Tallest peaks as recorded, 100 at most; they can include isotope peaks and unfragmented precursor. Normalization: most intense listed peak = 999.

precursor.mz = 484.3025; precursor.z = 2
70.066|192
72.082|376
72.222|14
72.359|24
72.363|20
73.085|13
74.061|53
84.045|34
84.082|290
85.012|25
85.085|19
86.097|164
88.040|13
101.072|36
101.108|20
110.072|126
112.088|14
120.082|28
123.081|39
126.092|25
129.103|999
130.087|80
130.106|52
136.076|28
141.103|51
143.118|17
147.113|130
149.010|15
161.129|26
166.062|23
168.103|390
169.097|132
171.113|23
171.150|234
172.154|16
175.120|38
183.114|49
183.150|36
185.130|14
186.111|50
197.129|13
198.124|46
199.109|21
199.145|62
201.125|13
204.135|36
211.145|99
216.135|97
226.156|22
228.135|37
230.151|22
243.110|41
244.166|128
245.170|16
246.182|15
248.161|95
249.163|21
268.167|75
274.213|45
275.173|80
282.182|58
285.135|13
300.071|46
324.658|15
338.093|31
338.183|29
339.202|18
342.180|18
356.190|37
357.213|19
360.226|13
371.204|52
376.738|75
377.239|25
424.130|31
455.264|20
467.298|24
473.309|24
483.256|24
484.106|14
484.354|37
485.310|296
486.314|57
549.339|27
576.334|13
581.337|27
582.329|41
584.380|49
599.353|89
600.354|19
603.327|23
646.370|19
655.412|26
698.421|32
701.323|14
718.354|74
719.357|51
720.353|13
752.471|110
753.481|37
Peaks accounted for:
70.07 → imm. P
72.08 → imm. V
84.08 → imm. K-17
85.09 → imm. K-17 isotope
86.10 → imm. L/I
101.11 → imm. K
129.10 → y1-18
130.09 → y1-17
130.11 → y1-18 isotope
147.11 → y1
198.12 → b2-18
199.11 → b2-17
204.14 → y2
216.14 → b2
268.17 → PAV internal
275.17 → y3
282.18 → PLA internal
339.20 → PLAG internal
376.74 → y8(2+)
377.24 → y8(2+) isotope
549.34 → PAVPLA internal
584.38 → y6
655.41 → y7
752.47 → y8
753.48 → y8 isotope
Top candidate: SKPAVPLAGK
Posterior probability: 99%
Elemental formula: C44H78N12O12
Error: +4.4 ppm
Cleavages seen: 6 of 9
Observed mass: 966.590 Da
Residues whose order the peaks leave open: S1-K2, V5-L7

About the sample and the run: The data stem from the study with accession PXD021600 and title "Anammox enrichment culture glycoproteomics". Species in the dataset: Candidatus Kuenenia stuttgartensis and Candidatus Brocadia sapporoensis. Sample details: material: enrichment culture biomass. Digestion protease: trypsin. The mass spectrometer used was Q Exactive, with HCD as the fragmentation method.